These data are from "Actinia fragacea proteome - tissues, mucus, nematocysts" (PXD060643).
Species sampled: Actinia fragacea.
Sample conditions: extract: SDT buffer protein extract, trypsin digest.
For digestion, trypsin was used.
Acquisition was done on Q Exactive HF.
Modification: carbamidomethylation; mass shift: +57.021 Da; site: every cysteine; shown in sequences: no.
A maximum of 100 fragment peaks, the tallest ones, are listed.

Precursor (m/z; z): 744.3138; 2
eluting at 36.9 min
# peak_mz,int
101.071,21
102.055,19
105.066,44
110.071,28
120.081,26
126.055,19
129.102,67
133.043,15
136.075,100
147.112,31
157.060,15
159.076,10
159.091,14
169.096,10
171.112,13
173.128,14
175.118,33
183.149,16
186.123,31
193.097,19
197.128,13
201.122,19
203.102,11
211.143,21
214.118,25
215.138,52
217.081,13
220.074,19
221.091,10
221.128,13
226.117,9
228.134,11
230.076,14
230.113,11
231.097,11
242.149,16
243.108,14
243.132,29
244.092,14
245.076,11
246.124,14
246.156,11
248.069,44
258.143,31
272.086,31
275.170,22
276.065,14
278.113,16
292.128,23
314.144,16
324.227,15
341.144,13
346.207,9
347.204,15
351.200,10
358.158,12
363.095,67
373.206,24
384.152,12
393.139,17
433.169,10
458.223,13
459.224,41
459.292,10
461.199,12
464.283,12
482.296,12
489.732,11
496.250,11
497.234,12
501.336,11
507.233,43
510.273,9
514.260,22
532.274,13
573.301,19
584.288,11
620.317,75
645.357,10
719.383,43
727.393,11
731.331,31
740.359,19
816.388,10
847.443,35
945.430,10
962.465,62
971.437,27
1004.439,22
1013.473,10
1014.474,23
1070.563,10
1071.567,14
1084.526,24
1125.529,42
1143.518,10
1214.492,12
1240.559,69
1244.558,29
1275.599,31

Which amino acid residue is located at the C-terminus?
R, that is, arginine.

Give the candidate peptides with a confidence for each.
SCDYDQVLCTAR
How sure: 0.99

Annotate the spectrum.
y1 (175.118); y2 (246.156); y3 (347.204); y4 (507.233); y5 (620.317); y6 (719.383); y7 (847.443); y8 (962.465); y9 (1125.529); y10 (1240.559); b2 (248.069); b3 (363.095); a2 (220.074); Q immonium (101.071); C(cam) immonium (133.043); Y immonium (136.075)